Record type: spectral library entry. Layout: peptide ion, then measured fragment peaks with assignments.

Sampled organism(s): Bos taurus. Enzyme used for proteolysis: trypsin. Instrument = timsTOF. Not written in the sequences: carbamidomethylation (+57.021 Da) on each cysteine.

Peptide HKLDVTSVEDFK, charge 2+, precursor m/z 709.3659
(1417.725) 100 (p)
(266.159) 7 (b2)
(294.181) 7 (y2)
(641.331) 7
(924.478) 7 (y8)
(538.250) 6 (y4)
(641.349) 6
(1152.568) 6 (y10)
(593.337) 5 (b5)
(700.360) 5 (p-H2O++)
(826.396) 5
(1281.667) 5
(600.757) 4
(409.203) 4 (y3)
(569.663) 4
(249.130) 4 (b2-NH3)
(1040.497) 3
(573.610) 3
(1154.566) 3
(573.669) 3
(565.340) 3 (a5)
(1006.468) 3
(449.194) 3
(657.316) 3
(859.399) 3
(413.163) 3
(1124.543) 3 (b10)
(880.479) 3 (b8)
(494.262) 2 (b4)
(1289.618) 2
(339.199) 2
(603.781) 2
(535.747) 2
(450.687) 2
(527.772) 2
(244.133) 2
(473.912) 2
(605.735) 2
(1134.561) 2 (y10-H2O)
(623.766) 2
(568.787) 2
(1071.505) 2
(276.167) 2 (y2-H2O)
(640.841) 2 (y11++)
(724.332) 2 (y6)
(500.840) 2
(825.385) 2 (y7)
(677.377) 2
(476.250) 2 (b4-H2O)
(866.429) 2
(631.296) 2
(328.184) 2 (internal LDV)
(590.706) 2
(676.372) 2 (b6-H2O)
(519.726) 2
(524.743) 2
(757.367) 2
(781.415) 2 (b7)
(498.246) 2
(862.472) 2 (b8-H2O)
(250.140) 2
(510.739) 2
(621.756) 2
(632.780) 2
Assignment confidence: 99%

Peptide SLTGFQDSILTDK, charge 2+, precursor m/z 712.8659
(791.411) 100 (y7)
(919.470) 91 (y8)
(1123.561) 65 (y10)
(901.445) 62 (y8-H2O)
(967.432) 56
(476.268) 55 (y4)
(1406.715) 42
(1066.539) 42 (y9)
(854.350) 31
(276.131) 30 (internal FQ)
(1207.550) 30
(1225.621) 24 (y11 isotope)
(1224.612) 24 (y11)
(676.382) 23 (y6)
(460.249) 22
(639.324) 19
(262.140) 19 (y2)
(758.319) 18
(669.351) 17 (y12++)
(247.114) 16
(302.170) 15 (b3)
(755.346) 14
(687.345) 14
(363.185) 14 (y3)
(913.439) 14
(731.330) 13 (b7-H2O)
(503.265) 13
(792.436) 13
(342.197) 12
(749.337) 12 (b7)
(621.294) 12
(740.459) 12
(427.243) 12
(283.144) 12
(862.430) 11
(344.956) 11
(588.239) 11
(704.892) 11
(754.313) 11
(761.392) 11
(657.276) 11
(343.086) 11
(460.188) 11
(315.164) 10
(434.201) 10 (internal TGFQ)
(458.259) 10 (y4-H2O)
(608.634) 10
(512.263) 10
(557.737) 10
(418.151) 10
(375.174) 10
(612.025) 10
(369.221) 10
(506.253) 10 (b5)
(615.367) 10
(328.184) 10
(998.458) 10
(344.146) 10
(360.194) 10
(320.784) 10
(341.181) 9 (b4-H2O)
(498.246) 9
(819.377) 9
(475.195) 9
Assignment confidence: 99%

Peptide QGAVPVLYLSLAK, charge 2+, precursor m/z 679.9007
(1003.609) 100 (y9)
(1340.790) 31
(257.123) 21 (b3)
(338.175) 13 (b4-H2O)
(673.387) 11 (internal PVLYLS)
(647.379) 10 (b7-H2O)
(1103.696) 9
(502.307) 9 (y9++)
(906.549) 7 (y8)
(473.273) 6 (internal PVLY)
(356.193) 6 (b4)
(548.295) 5
(418.262) 5 (y4)
(586.351) 5 (internal PVLYL)
(311.169) 5
(410.236) 5
(758.479) 4
(531.346) 4 (y5)
(502.331) 4
(857.508) 4
(739.363) 4
(1102.675) 4 (y10)
(808.571) 4
(311.201) 4
(320.787) 4
(696.420) 3
(328.192) 3 (a4)
(411.218) 3
(473.160) 3
(540.701) 3
(774.325) 3
(504.290) 3
(768.458) 3
(657.804) 3
(730.385) 3
(239.112) 3 (b3-H2O)
(346.179) 3
(240.097) 3 (b3-NH3)
(243.148) 3
(515.727) 3
(744.419) 3
(552.346) 3
(559.366) 3
(694.387) 3
(530.301) 2
(775.400) 2
(807.486) 2 (y7)
(311.215) 2
(315.200) 2
(568.316) 2
(1063.486) 2
(551.826) 2
(1230.735) 2 (y12)
(632.638) 2
(403.273) 2
(445.275) 2 (y8-NH3++)
(477.265) 2 (internal LYLS)
(533.365) 2
(773.460) 2
(633.935) 2
(808.503) 2
(1175.726) 2
(514.270) 2
(562.829) 2
Assignment confidence: 99%